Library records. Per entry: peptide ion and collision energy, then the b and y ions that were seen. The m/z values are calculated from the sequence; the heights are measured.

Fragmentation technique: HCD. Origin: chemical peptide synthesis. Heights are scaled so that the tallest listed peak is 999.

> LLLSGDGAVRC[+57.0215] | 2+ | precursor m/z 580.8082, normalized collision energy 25
179.048/40 y1,
227.175/789 b2,
335.150/70 y2,
340.259/150 b3,
427.292/40 b4,
467.724/420 y9++,
524.266/110 y10++,
562.277/150 y5,
677.304/110 y6,
734.325/400 y7,
821.357/909 y8,
934.441/999 y9,
1047.525/60 y10

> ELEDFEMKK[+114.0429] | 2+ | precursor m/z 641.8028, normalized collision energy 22
243.134/280 b2,
261.156/200 y1,
389.251/160 y2,
456.218/120 y6++,
511.729/290 b8++,
520.291/270 y3,
520.740/360 y7++,
577.282/200 y8++,
649.334/509 y4,
796.402/470 y5,
911.429/909 y6,
1040.472/999 y7

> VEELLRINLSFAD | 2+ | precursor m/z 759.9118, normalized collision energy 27
134.045/220 y1,
205.082/939 y2,
229.118/669 b2,
352.150/410 y3,
358.161/330 b3,
439.182/240 y4,
471.245/180 b4,
484.282/160 b8++,
540.824/230 b9++,
552.266/110 y5,
584.340/410 b10++,
657.874/170 b11++,
693.393/160 b12++,
740.430/270 b6,
853.514/290 b7,
935.495/290 y8,
967.557/360 b8,
1048.579/240 y9,
1080.641/809 b9,
1161.663/140 y10,
1167.673/999 b10,
1290.705/280 y11,
1314.742/549 b11

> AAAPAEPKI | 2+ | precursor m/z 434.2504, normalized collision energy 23
132.102/30 y1,
143.081/370 b2,
214.119/280 b3,
311.171/10 b4,
327.695/999 y6++,
357.250/160 y3,
363.213/639 y7++,
486.292/60 y4,
511.251/20 b6,
557.329/80 y5,
654.382/859 y6,
725.419/270 y7,
796.456/40 y8

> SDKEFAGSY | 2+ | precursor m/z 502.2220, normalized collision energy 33
182.081/999 y1,
203.066/60 b2,
269.113/320 y2,
326.135/40 y3,
331.161/50 b3,
460.204/120 b4,
544.240/10 y5,
607.272/100 b5,
678.309/80 b6,
801.378/60 y7,
822.363/60 b8,
916.405/20 y8

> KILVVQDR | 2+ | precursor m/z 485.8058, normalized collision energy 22
175.119/80 y1,
242.186/180 b2,
290.146/10 y2,
355.270/80 b3,
365.216/10 y6++,
418.204/60 y3,
421.758/20 y7++,
454.339/90 b4,
517.273/250 y4,
553.407/40 b5,
616.341/300 y5,
729.425/999 y6,
796.493/60 b7,
842.509/529 y7

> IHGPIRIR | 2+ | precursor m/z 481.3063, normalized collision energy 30
175.119/350 y1,
251.150/719 b2,
308.172/80 b3,
356.235/190 y6++,
424.764/999 y7++,
654.441/70 y5,
674.410/60 b6,
711.462/829 y6,
787.494/80 b7